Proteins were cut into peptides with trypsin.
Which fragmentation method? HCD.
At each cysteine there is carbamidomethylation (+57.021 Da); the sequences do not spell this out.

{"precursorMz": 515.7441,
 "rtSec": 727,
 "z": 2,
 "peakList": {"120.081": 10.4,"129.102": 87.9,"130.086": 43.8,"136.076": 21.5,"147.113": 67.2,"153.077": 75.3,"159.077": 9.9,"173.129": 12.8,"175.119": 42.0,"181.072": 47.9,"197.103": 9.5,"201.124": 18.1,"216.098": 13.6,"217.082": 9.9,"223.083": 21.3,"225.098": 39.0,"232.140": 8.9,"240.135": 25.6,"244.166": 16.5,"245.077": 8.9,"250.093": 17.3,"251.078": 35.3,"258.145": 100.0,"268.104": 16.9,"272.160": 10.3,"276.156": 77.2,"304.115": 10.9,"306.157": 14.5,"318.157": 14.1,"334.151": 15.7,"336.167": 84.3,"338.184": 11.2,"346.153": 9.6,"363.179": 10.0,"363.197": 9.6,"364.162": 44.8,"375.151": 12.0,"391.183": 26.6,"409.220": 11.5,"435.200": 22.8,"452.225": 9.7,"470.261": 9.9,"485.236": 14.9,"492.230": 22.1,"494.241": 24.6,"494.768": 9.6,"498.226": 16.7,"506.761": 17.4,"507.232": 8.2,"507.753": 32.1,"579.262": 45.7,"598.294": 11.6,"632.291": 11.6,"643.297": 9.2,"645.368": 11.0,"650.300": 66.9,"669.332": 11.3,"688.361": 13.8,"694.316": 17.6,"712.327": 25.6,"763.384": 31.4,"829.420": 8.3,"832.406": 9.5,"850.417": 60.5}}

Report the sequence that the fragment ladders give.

Given a precursor m/z of 515.7441 and a charge of 2+, the neutral mass equals 1029.474 Da.

y series, read from the C-terminus, beginning at water plus a proton (19.018):
y1 147.113: +128.095 = K
y2 276.156: +129.043 = E
y3 391.183: +115.027 = D
y4 492.230: +101.047 = T
y5 579.262: +87.032 = S
y6 650.300: +71.038 = A
y7 763.384: +113.084 = L/I
y8 850.417: +87.033 = S
From the last y ion up to MH+: 180.06 = H with the terminal +43.01

b ladder (N-terminus first), start = proton (1.007):
b1 181.072: +180.065 = H with the terminal +43.01
b2 268.104: +87.032 = S
b4 452.225: +184.121 = a gap that may be A + L/I (this step gives no order)

We match the spectrum to [Carbamyl]-HSLASTDEK, calculated mass 1029.473 Da. Telling L from I takes more than these masses.

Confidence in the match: secure
Fragment annotation:
* 129.102 = y1-H2O
* 130.086 = y1-NH3
* 147.113 = y1
* 153.077 = a1
* 159.077 = internal-AS
* 173.129 = internal-SL-CO
* 181.072 = b1
* 201.124 = internal-SL
* 217.082 = internal-TD
* 245.077 = internal-DE
* 250.093 = b2-H2O
* 258.145 = y2-H2O
* 268.104 = b2
* 272.160 = internal-SLA
* 276.156 = y2
* 304.115 = internal-STD
* 363.179 = b3-H2O
* 375.151 = internal-ASTD
* 391.183 = y3
* 452.225 = b4
* 492.230 = y4
* 507.232 = precursor-NH3^2
* 579.262 = y5
* 632.291 = y6-H2O
* 650.300 = y6
* 763.384 = y7
* 832.406 = y8-H2O
* 850.417 = y8